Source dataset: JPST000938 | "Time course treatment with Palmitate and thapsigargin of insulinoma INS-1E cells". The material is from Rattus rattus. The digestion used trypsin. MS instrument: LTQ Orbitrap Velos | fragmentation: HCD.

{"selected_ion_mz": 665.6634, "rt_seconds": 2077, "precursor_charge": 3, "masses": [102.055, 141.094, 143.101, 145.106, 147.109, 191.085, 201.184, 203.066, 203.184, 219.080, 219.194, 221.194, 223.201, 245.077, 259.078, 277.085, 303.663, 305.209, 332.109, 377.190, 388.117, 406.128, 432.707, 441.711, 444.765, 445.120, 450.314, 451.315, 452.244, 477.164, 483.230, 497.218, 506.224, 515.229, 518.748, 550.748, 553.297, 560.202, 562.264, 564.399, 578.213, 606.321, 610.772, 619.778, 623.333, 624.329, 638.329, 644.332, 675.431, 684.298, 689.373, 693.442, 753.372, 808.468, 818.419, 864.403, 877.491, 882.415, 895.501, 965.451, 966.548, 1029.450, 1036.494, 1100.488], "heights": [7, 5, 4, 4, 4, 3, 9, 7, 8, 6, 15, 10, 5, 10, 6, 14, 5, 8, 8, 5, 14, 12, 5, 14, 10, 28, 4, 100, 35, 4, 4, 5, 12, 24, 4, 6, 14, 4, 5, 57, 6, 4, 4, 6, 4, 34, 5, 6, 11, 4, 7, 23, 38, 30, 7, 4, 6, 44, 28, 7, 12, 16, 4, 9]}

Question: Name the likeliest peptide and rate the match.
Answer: (itraq8)-M(ox)TAEEM(ox)ASDELK(itraq8)
Certainty: secure

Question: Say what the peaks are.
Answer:
451.315  y1 +K(itraq8)
564.399  y2 +L
693.442  y3 +E
808.468  y4 +D
895.501  y5 +S
452.244  b1 +(itraq8)-M(ox)
553.297  b2 +T
624.329  b3 +A
753.372  b4 +E
882.415  b5 +E
1029.450  b6 +M(ox)
1100.488  b7 +A
675.431  y3-H2O
877.491  y5-H2O
606.321  b3-H2O
689.373  b4-CH4SO
818.419  b5-CH4SO
864.403  b5-H2O
965.451  b6-CH4SO
1036.494  b7-CH4SO
644.332  precursor-CH4SO(3+)
191.085  int(M(ox)A-CO)
203.066  int(SD)
219.080  int(M(ox)A)
245.077  int(DE)
259.078  int(EM(ox)-H2O)
277.085  int(EM(ox))
332.109  int(SDE)
388.117  int(EEM(ox)-H2O)
406.128  int(EEM(ox))
477.164  int(AEEM(ox))
102.055  imm E
305.209  whole tag